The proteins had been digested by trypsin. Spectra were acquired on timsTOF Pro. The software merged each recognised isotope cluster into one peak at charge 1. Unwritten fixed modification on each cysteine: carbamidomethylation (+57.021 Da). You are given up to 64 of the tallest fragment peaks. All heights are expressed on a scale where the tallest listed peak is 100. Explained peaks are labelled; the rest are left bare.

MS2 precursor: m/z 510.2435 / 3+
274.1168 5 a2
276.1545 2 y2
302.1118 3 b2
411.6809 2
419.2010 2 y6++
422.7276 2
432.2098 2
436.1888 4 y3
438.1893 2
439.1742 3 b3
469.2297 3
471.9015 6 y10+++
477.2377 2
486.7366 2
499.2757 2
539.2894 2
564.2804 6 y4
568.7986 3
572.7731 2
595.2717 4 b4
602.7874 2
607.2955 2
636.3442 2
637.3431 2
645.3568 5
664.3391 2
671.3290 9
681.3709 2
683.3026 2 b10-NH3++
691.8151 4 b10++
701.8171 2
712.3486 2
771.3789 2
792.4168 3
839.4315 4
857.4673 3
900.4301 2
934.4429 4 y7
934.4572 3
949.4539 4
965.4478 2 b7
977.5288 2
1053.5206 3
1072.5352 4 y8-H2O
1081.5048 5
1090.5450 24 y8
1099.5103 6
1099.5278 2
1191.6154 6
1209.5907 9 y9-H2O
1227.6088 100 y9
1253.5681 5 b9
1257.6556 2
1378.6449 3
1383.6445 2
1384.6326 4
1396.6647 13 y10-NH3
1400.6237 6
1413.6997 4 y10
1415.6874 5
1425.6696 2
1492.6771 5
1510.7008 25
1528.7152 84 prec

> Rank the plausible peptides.
DWHRPCLKCEK 99%